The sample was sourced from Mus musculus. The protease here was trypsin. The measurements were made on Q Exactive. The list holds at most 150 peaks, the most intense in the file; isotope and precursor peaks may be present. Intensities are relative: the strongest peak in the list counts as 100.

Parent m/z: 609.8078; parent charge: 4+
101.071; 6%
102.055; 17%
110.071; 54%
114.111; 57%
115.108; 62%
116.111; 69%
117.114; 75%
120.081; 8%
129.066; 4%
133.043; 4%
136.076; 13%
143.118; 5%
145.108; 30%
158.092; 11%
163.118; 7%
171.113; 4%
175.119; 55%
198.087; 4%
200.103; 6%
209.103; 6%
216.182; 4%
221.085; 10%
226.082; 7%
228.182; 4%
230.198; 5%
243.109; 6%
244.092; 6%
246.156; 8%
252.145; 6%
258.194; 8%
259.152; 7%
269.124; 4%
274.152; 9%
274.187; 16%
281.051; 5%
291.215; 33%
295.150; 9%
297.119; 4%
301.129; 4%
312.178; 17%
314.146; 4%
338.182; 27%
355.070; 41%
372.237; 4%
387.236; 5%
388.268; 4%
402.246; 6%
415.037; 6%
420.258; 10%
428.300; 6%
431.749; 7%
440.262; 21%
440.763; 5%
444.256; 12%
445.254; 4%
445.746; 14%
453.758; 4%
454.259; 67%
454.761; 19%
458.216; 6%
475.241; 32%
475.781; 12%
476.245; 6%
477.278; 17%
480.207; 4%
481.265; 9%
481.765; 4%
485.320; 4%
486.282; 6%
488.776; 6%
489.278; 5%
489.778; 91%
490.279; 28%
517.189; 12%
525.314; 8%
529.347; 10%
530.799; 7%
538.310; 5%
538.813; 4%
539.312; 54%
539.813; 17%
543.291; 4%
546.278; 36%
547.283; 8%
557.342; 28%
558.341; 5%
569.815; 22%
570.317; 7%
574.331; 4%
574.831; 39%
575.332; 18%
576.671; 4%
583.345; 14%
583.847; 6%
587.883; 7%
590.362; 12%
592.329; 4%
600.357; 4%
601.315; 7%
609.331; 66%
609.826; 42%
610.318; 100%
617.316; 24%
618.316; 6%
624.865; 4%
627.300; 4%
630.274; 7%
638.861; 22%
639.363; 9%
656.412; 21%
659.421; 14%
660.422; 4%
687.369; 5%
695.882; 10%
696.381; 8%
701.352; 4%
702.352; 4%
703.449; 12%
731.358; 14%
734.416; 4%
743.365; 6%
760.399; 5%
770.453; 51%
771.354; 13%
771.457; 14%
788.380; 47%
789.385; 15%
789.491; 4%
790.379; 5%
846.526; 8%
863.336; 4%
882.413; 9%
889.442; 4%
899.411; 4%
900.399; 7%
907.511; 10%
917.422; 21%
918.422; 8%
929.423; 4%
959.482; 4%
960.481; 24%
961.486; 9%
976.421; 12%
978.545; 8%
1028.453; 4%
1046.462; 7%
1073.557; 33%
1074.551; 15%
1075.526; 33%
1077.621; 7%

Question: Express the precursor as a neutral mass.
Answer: Result 2435.202 Da; calc: (m/z − 1.00728) × 4.

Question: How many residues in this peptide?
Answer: Length: 21 residues.

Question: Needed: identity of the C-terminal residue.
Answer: Arginine, symbol R.

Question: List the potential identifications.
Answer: (itraq4)-ELGLVNHAVAQNEEGNAAYHR
Certainty: secure, 99%

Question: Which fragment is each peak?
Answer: {"101.07": "imm. Q", "102.06": "imm. E", "110.07": "imm. H", "114.11": "reporter", "115.11": "reporter", "116.11": "reporter", "117.11": "reporter", "136.08": "imm. Y", "143.12": "LG-CO internal", "145.11": "whole tag", "158.09": "y1-NH3", "171.11": "LG internal", "175.12": "y1", "200.10": "AQ internal", "209.10": "HA internal", "226.08": "NE-H2O internal", "243.11": "QN internal", "244.09": "NE internal", "246.16": "a1", "274.15": "b1", "295.15": "y2-NH3", "301.13": "YH internal", "312.18": "y2", "314.15": "AQN internal", "387.24": "b2", "444.26": "b3", "445.25": "b7-H2O++", "445.75": "b7-NH3++", "454.26": "b7++", "454.76": "b7++ isotope", "458.22": "y3-NH3", "475.24": "y3", "476.25": "y3 isotope", "481.27": "b8-NH3++", "481.77": "b8-NH3++ isotope", "489.78": "b8++", "490.28": "b8++ isotope", "529.35": "a4", "530.80": "b9-NH3++", "539.31": "b9++", "539.81": "b9++ isotope", "546.28": "y4", "547.28": "y4 isotope", "557.34": "b4", "558.34": "b4 isotope", "574.83": "b10++", "575.33": "b10++ isotope", "617.32": "y5", "618.32": "y5 isotope", "627.30": "y17+++", "638.86": "b11++", "639.36": "b11++ isotope", "656.41": "b5", "687.37": "b12-NH3++", "695.88": "b12++", "696.38": "b12++ isotope", "731.36": "y6", "760.40": "b13++", "770.45": "b6", "771.35": "y7-NH3", "771.46": "b6 isotope", "788.38": "y7", "789.39": "y7 isotope", "899.41": "y8-H2O", "900.40": "y8-NH3", "907.51": "b7", "917.42": "y8", "918.42": "y8 isotope", "978.55": "b8", "1028.45": "y9-H2O", "1046.46": "y9", "1077.62": "b9"}

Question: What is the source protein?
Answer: Enoyl-CoA hydratase domain-containing protein 2, mitochondrial (Echdc2, Q3TLP5), residues 207 to 227.